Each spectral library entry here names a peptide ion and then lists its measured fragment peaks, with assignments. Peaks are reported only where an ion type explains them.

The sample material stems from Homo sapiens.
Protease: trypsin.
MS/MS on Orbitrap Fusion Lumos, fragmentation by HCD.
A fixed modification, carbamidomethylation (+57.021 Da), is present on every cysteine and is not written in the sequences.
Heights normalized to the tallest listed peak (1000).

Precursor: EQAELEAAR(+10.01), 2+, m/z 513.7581
  769.410; 1000 y7
  569.329; 725 y5
  240.098; 507 b2-H2O
  456.245; 474 y4
  698.372; 448 y6
  327.202; 329 y3
  185.128; 318 y1
  311.136; 283 b3-H2O
  258.109; 136 b2
  680.362; 107 y6-H2O
  440.179; 103 b4-H2O
  256.166; 100 y2
  438.233; 85 y4-H2O
Conf.: almost certain, 99%

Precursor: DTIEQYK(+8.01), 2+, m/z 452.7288
  688.378; 1000 y5
  575.294; 987 y4
  189.087; 805 a2
  557.283; 501 y4-H2O
  187.144; 501 internal TI-CO
  318.191; 487 y2
  217.082; 309 b2
  137.116; 268 y1-H2O
  429.224; 245 y3-NH3
  446.251; 233 y3
  155.127; 232 y1
  371.194; 231 internal IEQ
  136.075; 211 Y immonium
  428.239; 192 y3-H2O
  197.128; 138 internal TI-H2O
  258.108; 131 internal EQ
  215.139; 129 internal TI
  199.071; 115 b2-H2O
  312.156; 113 b3-H2O
  243.134; 106 internal IE
  240.098; 89 internal EQ-H2O
  300.179; 57 y2-H2O
  292.130; 54 internal QY
  344.691; 49 y5++
  443.717; 43 p-H2O++
  225.123; 40 internal IE-H2O
Conf.: almost certain, 99%

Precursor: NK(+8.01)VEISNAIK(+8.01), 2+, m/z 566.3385
  881.520; 1000 y8
  782.451; 757 y7
  137.116; 577 y1-H2O
  251.159; 319 b2
  234.133; 313 b2-NH3
  350.228; 280 b3
  155.127; 191 y1
  653.409; 156 y6
  540.323; 153 y5
  268.211; 92 y2
Conf.: almost certain, 99%